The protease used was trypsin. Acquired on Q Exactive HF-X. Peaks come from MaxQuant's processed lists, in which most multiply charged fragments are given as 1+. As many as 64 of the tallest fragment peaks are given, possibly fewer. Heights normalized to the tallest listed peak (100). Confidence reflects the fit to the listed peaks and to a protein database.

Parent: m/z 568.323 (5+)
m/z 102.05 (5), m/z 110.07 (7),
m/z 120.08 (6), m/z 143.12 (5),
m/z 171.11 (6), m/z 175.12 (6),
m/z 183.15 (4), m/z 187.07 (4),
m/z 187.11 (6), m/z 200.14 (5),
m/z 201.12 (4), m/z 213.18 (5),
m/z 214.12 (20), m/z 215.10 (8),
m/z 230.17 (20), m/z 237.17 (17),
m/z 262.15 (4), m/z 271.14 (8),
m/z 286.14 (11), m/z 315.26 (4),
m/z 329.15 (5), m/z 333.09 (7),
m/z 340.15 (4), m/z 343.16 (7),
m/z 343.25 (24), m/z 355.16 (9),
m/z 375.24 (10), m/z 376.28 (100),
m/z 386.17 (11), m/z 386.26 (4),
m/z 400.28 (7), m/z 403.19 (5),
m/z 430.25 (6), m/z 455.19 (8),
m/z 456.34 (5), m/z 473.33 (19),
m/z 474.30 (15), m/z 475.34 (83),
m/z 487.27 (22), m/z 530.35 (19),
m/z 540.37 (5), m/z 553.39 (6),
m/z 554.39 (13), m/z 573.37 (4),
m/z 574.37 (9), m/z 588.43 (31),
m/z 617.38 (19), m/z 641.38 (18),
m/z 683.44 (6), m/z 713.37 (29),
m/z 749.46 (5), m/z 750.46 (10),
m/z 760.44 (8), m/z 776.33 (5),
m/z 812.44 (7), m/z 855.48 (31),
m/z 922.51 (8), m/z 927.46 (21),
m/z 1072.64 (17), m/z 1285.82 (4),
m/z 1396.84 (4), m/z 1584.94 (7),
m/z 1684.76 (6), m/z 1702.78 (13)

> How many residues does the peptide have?
The peptide has 21 residues.

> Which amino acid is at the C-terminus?
That is lysine (K).

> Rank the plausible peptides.
(tmt)-AEGPEVDVNLPK(tmt)ADVDISGPK(tmt)
Match probability: 99%

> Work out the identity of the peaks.
imm E (102.05), whole tag (230.17), y(2)^2+ (237.17), internal ADV (286.14), internal DVN (329.15), y(1) (376.28), b(2) (430.25), y(2) (473.33), b(3) (487.27), y(3) (530.35), y(4) (617.38), internal PK(tmt)AD (641.38), b(5) (713.37), b(6) (812.44), internal PK(tmt)ADVD (855.48), b(7) (927.46), y(11) (1584.94)

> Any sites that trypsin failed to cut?
The number of missed sites is 1: after K12.

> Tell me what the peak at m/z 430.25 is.
Peak m/z 430.25 -> b(2): the first 2 residues (AE), charge 1+.